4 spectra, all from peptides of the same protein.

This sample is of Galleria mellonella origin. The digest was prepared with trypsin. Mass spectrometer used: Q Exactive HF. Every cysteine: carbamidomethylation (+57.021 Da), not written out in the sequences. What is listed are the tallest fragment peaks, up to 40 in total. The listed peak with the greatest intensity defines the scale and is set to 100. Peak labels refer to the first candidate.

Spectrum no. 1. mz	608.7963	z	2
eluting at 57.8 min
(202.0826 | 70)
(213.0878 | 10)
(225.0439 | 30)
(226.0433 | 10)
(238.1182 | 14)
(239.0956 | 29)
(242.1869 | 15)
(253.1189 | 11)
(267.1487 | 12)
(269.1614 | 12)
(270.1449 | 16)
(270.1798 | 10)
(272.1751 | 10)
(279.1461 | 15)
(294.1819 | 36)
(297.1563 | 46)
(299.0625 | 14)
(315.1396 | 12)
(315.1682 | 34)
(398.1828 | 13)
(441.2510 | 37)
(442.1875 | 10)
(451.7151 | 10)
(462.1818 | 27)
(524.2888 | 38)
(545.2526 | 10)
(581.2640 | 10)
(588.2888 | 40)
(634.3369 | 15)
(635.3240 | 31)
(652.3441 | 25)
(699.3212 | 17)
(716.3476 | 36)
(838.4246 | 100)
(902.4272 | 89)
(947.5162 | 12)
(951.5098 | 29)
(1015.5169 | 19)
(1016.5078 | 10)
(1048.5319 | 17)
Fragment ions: [(294.1819, "y2 +FK"), (441.2510, "y3 +F"), (588.2888, "y4 +M[+15.9949]"), (716.3476, "y5 +Q"), (902.4272, "y6 +W"), (451.7151, "y6++"), (1015.5169, "y7 +I"), (202.0826, "b2 +NS"), (315.1682, "b3 +I"), (524.2888, "y4-CH4SO"), (652.3441, "y5-CH4SO"), (699.3212, "y5-NH3"), (838.4246, "y6-CH4SO"), (951.5098, "y7-CH4SO"), (297.1563, "b3-H2O"), (462.1818, "int WQM[+15.9949]")]
Likeliest peptide: NSIWQM[+15.9949]FFK
Chance of being right: 99%

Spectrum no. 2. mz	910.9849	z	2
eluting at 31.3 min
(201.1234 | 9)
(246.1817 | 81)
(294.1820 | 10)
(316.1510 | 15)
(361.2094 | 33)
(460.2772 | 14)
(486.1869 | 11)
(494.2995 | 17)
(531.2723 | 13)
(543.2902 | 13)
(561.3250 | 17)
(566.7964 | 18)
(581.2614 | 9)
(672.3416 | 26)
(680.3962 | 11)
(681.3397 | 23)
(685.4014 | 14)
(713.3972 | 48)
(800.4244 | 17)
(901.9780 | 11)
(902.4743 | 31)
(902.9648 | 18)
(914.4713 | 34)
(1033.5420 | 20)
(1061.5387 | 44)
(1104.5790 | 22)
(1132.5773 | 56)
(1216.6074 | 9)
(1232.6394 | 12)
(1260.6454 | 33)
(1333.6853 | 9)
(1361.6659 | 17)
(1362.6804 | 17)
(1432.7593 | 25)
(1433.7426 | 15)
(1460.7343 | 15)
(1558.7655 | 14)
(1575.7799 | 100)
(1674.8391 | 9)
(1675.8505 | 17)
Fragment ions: [(246.1817, "y2 +VK"), (361.2094, "y3 +D"), (460.2772, "y4 +V"), (561.3250, "y5 +T"), (543.2902, "b5"), (713.3972, "b7 +GI"), (800.4244, "b8 +S"), (914.4713, "b10 +GG"), (1061.5387, "b11 +F"), (531.2723, "b11++"), (1132.5773, "b12 +A"), (566.7964, "b12++"), (1260.6454, "b13 +Q"), (681.3397, "b14++ +T"), (1460.7343, "b15 +V"), (1575.7799, "b16 +D"), (1674.8391, "b17 +V"), (1362.6804, "y14-NH3"), (672.3416, "b14-H2O++"), (1558.7655, "b16-NH3"), (685.4014, "a7"), (1033.5420, "a11"), (1104.5790, "a12"), (1232.6394, "a13"), (1432.7593, "a15"), (901.9780, "p-H2O++"), (902.4743, "p-NH3++"), (201.1234, "int VT"), (316.1510, "int TVD"), (1675.8505, "b17 13C")]
Likeliest peptide: RGEVTGISGGFAQTVDVK
Chance of being right: 99%

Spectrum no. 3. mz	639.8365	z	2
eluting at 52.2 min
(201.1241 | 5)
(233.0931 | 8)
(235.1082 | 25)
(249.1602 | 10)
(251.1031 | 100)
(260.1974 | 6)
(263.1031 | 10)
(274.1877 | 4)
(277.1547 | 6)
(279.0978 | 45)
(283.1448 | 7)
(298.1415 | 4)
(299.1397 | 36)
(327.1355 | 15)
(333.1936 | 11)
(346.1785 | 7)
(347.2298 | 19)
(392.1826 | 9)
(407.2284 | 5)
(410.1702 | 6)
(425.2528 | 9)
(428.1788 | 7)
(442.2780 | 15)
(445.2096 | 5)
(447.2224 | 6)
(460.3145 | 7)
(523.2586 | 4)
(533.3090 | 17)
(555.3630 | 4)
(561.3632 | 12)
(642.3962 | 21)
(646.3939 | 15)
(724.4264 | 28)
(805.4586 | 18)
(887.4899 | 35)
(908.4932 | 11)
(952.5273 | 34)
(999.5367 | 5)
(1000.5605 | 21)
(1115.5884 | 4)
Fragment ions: [(260.1974, "y2 +LK"), (347.2298, "y3 +S"), (460.3145, "y4 +I"), (561.3632, "y5 +T"), (724.4264, "y6 +Y"), (887.4899, "y7 +Y"), (279.0978, "b2 +DY"), (392.1826, "b3 +L"), (251.1031, "a2"), (201.1241, "int IS"), (249.1602, "int YL-CO"), (277.1547, "int YL")]
Likeliest peptide: DYLYYTISLK
Chance of being right: 99%
Likely co-fragmented peptide: YYFYSLPGIR [z=2] - b2 327.1355, y4 442.2780, y5 555.3630, y6 642.3962, y7 805.4586, y8 952.5273, y9 1115.5884

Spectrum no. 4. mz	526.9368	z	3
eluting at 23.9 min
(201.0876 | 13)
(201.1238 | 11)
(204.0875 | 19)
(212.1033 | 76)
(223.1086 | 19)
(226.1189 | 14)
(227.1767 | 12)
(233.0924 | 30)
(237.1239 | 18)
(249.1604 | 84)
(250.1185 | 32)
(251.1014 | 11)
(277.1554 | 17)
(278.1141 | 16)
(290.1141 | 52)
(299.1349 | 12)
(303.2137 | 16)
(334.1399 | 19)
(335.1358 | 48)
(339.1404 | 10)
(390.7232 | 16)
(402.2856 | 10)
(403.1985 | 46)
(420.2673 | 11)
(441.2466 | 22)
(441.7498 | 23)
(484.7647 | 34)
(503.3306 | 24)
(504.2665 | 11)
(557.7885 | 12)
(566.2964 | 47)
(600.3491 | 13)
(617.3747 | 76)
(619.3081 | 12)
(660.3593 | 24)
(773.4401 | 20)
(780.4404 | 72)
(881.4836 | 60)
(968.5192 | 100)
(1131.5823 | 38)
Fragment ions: [(303.2137, "y2 +KR"), (402.2856, "y3 +V"), (503.3306, "y4 +T"), (617.3747, "y5 +N"), (780.4404, "y6 +Y"), (390.7232, "y6++"), (881.4836, "y7 +T"), (441.2466, "y7++"), (968.5192, "y8 +S"), (484.7647, "y8++"), (1131.5823, "y9 +Y"), (566.2964, "y9++"), (335.1358, "b3 +GNY"), (600.3491, "y5-NH3"), (557.7885, "y9-NH3++"), (201.1238, "int TV"), (223.1086, "int YS-CO"), (233.0924, "int YS-H2O"), (249.1604, "int YI-CO"), (250.1185, "int NY-CO"), (251.1014, "int YS"), (277.1554, "int YI"), (278.1141, "int NY"), (441.7498, "y7++ 13C")]
Likeliest peptide: GNYIYSTYNTVKR
Chance of being right: 99%

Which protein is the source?
Ommochrome-binding protein-like (LOC113515377, A0A6J1WT18).

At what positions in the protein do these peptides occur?
RGEVTGISGGFAQTVDVK (78-95), NSIWQMFFK (125-133), DYLYYTISLK (134-143), GNYIYSTYNTVKR (247-259).

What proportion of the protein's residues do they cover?
19% of the protein: 50 of 268 residues.